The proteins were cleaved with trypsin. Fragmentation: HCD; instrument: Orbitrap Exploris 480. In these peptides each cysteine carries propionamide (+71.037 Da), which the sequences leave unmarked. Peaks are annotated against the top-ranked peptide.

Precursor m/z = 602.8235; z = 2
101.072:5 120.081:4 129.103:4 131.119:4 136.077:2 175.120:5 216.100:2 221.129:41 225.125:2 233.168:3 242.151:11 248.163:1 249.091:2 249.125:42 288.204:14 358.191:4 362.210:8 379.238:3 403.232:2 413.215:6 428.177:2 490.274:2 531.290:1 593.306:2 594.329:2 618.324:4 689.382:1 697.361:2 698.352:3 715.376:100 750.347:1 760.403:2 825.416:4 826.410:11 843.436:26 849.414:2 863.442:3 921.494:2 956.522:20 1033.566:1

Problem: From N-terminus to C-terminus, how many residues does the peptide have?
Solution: Its length is 10 residues.

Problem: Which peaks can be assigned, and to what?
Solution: y1 +R (175.120) | y2 +L (288.204) | y3 +D (403.232) | y4 +Q (531.290) | y5 +S (618.324) | y6 +P (715.376) | y6++ (358.191) | y7 +Q (843.436) | y8 +I (956.522) | b2 +TF (249.125) | b3 +I (362.210) | b4 +Q (490.274) | y6-H2O (697.361) | y6-NH3 (698.352) | y7-NH3 (826.410) | y7-H2O++ (413.215) | a2 (221.129) | internal SQ (216.100) | internal IQ (242.151) | internal PSQD (428.177) | immonium Q (101.072) | immonium F (120.081)

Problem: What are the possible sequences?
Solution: TFIQPSQDLR
Confidence: confident, 99%

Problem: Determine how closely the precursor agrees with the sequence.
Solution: Theory gives m/z 602.8197; the error is then +6.4 ppm.